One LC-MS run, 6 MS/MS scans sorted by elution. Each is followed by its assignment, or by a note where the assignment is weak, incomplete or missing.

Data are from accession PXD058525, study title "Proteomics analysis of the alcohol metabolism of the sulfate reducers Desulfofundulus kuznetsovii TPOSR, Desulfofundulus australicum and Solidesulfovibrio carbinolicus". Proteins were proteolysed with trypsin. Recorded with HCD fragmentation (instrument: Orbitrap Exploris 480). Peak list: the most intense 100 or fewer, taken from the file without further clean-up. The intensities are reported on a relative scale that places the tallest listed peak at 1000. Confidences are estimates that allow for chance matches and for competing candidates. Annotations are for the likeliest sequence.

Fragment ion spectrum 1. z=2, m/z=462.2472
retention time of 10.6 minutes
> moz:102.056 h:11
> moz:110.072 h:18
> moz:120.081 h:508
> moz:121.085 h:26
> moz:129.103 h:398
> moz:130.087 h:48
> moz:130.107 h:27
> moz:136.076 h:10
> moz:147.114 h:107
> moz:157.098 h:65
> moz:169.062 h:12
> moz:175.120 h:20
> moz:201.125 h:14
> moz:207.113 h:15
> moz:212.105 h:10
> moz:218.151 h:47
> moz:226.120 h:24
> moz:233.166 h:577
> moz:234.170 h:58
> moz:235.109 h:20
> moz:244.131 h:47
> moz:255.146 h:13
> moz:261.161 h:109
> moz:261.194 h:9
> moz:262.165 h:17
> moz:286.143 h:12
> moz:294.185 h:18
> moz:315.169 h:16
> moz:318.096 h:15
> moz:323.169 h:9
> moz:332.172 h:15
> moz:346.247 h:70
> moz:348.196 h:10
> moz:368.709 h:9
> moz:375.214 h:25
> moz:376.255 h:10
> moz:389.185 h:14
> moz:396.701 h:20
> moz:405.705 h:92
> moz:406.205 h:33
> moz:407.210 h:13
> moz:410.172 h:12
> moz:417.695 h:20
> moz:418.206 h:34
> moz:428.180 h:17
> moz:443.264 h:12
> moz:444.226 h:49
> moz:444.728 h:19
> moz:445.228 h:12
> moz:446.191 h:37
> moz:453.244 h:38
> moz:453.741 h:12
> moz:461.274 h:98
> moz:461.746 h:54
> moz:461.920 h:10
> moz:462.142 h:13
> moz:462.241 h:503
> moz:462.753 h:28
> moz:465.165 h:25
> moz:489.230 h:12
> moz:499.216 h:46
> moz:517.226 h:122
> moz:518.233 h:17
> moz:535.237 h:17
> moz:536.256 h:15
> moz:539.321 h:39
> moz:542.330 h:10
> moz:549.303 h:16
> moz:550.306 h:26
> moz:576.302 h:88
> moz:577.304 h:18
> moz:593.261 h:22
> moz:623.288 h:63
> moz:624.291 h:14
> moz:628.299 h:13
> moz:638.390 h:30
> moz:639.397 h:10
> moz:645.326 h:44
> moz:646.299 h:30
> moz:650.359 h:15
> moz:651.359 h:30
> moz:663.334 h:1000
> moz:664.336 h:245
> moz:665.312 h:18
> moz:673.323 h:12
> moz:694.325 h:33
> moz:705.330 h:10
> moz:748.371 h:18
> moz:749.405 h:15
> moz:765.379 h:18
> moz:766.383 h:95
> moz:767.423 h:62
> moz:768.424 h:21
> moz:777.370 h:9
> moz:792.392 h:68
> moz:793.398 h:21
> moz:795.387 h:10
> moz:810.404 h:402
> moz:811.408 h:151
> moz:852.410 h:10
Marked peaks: 663.334 (y6), 233.166 (a2), 120.081 (imm. F), 810.404 (y7), 129.103 (y1-H2O), 664.336 (y6 13C), 811.408 (y7 13C), 261.161 (b2), 147.114 (y1), 405.705 (y7^2+), 576.302 (y5), 346.247 (y3), 792.392 (y7-H2O), 234.170 (a2 13C), 130.087 (y1-NH3), 218.151 (y2), 244.131 (int(DK)), 645.326 (y6-H2O), 453.244 (prec-H2O^2+), 446.191 (int(SDDK)), 406.205 (y7^2+ 13C), 130.107 (y1-H2O 13C), 121.085 (imm. F 13C), 465.165 (int(FSDD)), 793.398 (y7-H2O 13C), 235.109 (int(FS)), 396.701 (y7-H2O^2+), 577.304 (y5 13C), 262.165 (b2 13C), 315.169 (int(DKA)), 318.096 (int(SDD)), 207.113 (int(FS-CO)), 332.172 (y6^2+), 201.125 (y2-NH3), 443.264 (y4-H2O), 348.196 (b3), 323.169 (y6-H2O^2+)
Putative IDs:
  LFSDDKAK	95%
Mass error: +4.2 ppm; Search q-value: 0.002; Measured neutral mass: 922.480 Da

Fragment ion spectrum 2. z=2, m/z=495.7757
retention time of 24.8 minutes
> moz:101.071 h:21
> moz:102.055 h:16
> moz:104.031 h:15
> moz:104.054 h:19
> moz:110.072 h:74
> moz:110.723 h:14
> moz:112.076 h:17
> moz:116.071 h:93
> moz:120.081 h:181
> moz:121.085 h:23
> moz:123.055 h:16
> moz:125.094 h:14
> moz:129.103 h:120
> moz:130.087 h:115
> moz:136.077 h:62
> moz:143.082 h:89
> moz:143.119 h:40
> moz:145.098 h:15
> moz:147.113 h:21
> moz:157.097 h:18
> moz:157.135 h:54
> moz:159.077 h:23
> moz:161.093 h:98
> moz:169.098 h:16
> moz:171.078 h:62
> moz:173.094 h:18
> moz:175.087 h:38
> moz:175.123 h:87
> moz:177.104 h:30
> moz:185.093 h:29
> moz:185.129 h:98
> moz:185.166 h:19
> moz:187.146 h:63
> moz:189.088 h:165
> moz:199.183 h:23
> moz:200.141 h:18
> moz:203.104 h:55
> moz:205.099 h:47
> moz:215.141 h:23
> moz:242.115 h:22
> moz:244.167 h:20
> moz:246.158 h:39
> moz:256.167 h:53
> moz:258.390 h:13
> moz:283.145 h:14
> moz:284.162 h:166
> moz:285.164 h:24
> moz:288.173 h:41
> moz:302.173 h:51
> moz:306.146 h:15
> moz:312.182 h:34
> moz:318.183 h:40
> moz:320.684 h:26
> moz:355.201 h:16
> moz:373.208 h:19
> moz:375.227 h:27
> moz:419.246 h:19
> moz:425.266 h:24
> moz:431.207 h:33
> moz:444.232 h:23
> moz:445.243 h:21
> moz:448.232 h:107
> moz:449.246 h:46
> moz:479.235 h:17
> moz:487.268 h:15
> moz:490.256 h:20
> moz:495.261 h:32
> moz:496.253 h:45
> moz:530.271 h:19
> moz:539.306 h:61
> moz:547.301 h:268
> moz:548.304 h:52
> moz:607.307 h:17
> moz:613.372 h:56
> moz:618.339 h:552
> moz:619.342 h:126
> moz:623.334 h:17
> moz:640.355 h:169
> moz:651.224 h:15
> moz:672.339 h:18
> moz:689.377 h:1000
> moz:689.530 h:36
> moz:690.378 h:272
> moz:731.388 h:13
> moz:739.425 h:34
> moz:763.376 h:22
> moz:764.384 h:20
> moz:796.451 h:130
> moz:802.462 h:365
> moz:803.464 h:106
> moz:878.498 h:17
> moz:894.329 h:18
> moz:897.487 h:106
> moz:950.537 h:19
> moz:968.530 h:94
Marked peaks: -
Putative IDs: unidentified
Measured neutral mass: 989.537 Da
Some peaks fit a peptide that may have been co-isolated: TTGFLATGVTNIHR (3+), giving 203.104 (b2), 539.306 (y4), 640.355 (y5), 739.425 (y6), 897.487 (y8), 968.530 (y9)

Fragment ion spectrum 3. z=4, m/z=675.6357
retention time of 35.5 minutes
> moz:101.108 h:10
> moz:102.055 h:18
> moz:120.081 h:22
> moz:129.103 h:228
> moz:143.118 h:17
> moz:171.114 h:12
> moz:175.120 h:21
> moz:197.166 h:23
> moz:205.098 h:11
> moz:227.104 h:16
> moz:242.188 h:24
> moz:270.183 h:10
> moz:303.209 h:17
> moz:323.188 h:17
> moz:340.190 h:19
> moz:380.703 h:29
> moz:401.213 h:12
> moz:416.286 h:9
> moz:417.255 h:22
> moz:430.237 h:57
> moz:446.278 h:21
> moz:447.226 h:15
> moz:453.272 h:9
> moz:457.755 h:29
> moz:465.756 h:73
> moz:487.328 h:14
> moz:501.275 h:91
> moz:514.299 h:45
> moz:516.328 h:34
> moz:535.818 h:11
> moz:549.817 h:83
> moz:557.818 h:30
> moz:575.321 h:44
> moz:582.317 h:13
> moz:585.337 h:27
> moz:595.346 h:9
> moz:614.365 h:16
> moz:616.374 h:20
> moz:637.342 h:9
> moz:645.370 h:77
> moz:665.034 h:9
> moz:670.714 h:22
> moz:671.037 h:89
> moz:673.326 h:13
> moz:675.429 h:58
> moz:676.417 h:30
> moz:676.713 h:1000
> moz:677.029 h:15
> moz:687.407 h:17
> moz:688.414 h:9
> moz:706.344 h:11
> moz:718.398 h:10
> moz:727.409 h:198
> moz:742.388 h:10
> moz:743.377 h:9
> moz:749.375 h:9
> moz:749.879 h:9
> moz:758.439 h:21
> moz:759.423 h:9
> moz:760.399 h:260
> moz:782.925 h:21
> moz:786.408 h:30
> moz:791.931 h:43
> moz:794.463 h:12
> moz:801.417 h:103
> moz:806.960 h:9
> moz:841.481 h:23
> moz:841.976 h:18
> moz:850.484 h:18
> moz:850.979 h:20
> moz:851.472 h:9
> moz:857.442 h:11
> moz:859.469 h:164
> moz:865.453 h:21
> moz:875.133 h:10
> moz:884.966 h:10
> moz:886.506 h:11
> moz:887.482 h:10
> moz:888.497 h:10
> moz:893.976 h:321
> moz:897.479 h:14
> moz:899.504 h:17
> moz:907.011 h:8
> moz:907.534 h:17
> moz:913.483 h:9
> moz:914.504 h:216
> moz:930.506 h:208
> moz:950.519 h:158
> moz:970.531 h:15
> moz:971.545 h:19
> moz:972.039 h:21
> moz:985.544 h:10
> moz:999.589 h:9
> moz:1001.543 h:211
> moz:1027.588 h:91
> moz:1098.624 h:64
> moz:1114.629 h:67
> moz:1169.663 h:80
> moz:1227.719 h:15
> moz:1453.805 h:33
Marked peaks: -
Putative IDs: not identified
Measured neutral mass: 2698.514 Da

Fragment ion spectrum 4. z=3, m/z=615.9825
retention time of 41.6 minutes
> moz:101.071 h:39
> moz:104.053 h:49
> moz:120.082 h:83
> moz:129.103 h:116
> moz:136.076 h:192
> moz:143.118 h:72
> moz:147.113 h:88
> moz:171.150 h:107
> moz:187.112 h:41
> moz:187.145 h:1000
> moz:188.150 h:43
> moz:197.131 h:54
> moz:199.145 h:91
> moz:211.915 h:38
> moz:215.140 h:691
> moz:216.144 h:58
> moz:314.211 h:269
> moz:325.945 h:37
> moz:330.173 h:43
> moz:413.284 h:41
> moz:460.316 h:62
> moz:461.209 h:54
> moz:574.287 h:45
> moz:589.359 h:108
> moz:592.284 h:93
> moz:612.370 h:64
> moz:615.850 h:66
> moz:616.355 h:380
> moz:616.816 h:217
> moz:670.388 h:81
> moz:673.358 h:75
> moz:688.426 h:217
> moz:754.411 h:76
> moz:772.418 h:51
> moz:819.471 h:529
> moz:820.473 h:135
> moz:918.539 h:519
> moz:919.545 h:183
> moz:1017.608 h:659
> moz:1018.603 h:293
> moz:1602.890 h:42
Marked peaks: -
Putative IDs: unknown
Measured neutral mass: 1844.926 Da
Some peaks fit a peptide that may have been co-isolated: TIVVMVETLVK (2+), giving 147.113 (y1), 215.140 (b2), 460.316 (y4), 589.359 (y5), 688.426 (y6), 918.539 (y8), 1017.608 (y9)

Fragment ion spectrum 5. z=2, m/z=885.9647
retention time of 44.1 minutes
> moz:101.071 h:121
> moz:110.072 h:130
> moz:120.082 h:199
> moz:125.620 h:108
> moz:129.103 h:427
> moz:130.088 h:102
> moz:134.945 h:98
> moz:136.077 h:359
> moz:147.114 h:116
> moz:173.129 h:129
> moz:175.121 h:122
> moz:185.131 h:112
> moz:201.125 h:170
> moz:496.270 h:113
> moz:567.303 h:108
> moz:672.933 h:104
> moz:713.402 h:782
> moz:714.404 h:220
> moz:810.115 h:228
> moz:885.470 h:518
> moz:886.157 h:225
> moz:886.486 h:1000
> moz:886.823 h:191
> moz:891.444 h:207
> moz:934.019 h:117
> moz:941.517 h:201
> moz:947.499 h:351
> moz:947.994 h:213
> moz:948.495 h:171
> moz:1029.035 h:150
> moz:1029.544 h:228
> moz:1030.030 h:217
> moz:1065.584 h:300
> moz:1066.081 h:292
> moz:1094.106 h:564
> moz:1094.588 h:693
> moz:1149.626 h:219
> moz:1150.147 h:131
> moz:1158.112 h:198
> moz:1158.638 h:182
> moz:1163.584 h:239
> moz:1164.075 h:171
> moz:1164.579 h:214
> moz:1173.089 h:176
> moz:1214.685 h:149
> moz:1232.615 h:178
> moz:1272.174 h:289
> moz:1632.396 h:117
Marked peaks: -
Putative IDs: not identified
Measured neutral mass: 1769.915 Da

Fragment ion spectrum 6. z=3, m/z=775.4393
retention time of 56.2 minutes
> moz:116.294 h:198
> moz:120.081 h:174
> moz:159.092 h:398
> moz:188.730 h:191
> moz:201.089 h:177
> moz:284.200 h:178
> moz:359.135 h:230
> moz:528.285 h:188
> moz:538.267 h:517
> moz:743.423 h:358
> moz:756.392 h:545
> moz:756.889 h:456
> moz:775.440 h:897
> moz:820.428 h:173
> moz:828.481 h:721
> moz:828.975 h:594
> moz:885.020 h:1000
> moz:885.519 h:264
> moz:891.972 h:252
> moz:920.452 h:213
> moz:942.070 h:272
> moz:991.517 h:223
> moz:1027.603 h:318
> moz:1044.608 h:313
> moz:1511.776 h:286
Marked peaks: 885.020 (y16^2+), 775.440 (prec^3+), 828.481 (y15^2+), 538.267 (b6-H2O), 743.423 (y13^2+), 1044.608 (y9), 885.519 (y16^2+ 13C), 284.200 (int(LLG)), 201.089 (b2)
Putative IDs:
  EAAGNLLGIINDVLDLSRIEAK	60%
Measured neutral mass: 2323.296 Da